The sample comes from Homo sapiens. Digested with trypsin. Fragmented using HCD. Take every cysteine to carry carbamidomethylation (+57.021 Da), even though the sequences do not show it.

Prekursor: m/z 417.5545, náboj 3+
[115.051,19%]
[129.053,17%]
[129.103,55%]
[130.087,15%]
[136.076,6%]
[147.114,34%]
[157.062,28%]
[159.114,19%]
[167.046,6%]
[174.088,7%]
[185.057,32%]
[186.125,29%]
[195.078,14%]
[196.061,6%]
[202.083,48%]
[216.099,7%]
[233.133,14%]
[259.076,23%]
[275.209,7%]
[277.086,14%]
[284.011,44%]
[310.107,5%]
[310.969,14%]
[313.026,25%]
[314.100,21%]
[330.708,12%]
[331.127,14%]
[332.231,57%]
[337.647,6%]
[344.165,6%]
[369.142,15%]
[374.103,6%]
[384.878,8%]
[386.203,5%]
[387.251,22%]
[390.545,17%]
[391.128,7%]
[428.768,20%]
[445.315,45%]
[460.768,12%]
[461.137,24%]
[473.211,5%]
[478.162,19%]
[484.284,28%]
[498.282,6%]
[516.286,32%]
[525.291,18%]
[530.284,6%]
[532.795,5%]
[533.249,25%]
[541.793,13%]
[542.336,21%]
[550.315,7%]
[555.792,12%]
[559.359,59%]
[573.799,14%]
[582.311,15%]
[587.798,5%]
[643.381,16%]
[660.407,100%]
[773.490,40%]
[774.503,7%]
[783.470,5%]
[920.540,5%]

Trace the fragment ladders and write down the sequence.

The precursor at m/z 417.5545, charge 3+, has a neutral mass of 1249.642 Da.

With water plus a proton (19.018) as the starting point, the y ladder from the C-terminus reads:
y1 147.114: +128.096 = K
y2 275.209: +128.095 = K
y3 332.231: +57.022 = G
y4 445.315: +113.084 = L/I
y5 559.359: +114.044 = N
y6 660.407: +101.048 = T
y7 773.490: +113.083 = L/I
MH+ - last y ion: 477.16 = a gap (residues unknown)

With a proton (1.007) as the starting point, the b ladder from the N-terminus reads:
b2 202.083: +201.076 = a gap that could be N + S
b3 331.127: +129.044 = E
b4 478.162: +147.035 = M(+15.99)

So far the sequence reads [201.076 Da]EM(+15.99)LTNLGKK, with masses in place of the unread parts. Any L could be I.

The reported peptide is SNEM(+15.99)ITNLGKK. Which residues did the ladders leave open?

201.076 Da is SN, whose residues add up to 201.075.
Whole peptide: calculated 1249.634 Da, measured 1249.642.

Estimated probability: 0.99
Assigned peaks: 660.407 y6+, 559.359 y5+, 332.231 y3+, 129.103 y1-H2O+, 202.083 b2+, 445.315 y4+, 773.490 y7+, 147.114 y1+, 185.057 b2-NH3+, 516.286 y9-H2O++, 186.125 internal GK, 461.137 b4-NH3+, 259.076 internal EM(+15.99)-H2O, 387.251 y7++, 542.336 y5-NH3+, 314.100 b3-NH3+, 428.768 y8-CH4SO++, 478.162 b4+, 525.291 y9++, 643.381 y6-NH3+, 130.087 y1-NH3+, 582.311 y10++, 277.086 internal EM(+15.99), 331.127 b3+, 573.799 y10-NH3++, 460.768 y8++, 330.708 y6++, 174.088 a2+, 275.209 y2+, 216.099 internal TN, 550.315 y10-CH4SO++, 391.128 internal NEM(+15.99), 386.203 internal TNLG